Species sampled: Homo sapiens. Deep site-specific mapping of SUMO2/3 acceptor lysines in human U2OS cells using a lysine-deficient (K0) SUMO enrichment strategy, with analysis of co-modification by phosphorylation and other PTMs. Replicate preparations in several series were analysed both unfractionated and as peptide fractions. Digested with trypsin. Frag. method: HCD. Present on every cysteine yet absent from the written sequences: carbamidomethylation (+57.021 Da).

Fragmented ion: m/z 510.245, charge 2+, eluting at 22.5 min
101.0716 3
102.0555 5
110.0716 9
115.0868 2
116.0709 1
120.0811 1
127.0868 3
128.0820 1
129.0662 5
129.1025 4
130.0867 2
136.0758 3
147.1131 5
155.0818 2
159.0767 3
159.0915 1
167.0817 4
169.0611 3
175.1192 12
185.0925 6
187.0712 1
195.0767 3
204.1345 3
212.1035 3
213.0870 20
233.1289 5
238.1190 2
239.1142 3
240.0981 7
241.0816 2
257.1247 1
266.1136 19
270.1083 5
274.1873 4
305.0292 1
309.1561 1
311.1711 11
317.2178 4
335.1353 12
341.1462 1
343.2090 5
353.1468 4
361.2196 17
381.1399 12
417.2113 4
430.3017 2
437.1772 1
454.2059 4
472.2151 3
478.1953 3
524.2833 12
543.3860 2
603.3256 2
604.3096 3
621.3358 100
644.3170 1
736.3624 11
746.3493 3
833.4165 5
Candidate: EGPDPYSVR [99%]
Elemental formula: C44H66N12O16 | Calculated mass: 1018.4720 Da | Matched intensity: 71% | Bonds covered: 7 of 8 | Measured neutral mass: 1018.475 Da
Peak labels:
- a1, 102.06
- GP-CO internal, 127.09
- Imm-Y, 136.08
- GP internal, 155.08
- a2, 159.08
- b2-H2O, 169.06
- y1, 175.12
- PD-CO internal, 185.09
- b2, 187.07
- PD internal, 213.09
- b3-H2O, 266.11
- GPD internal, 270.11
- y2, 274.19
- y5++, 311.17
- y3-H2O, 343.21
- y3, 361.22
- b4-H2O, 381.14
- y7++, 417.21
- b5-H2O, 478.20
- y4, 524.28
- y5-H2O, 603.33
- y5-NH3, 604.31
- y5, 621.34
- y6, 736.36
- y7, 833.42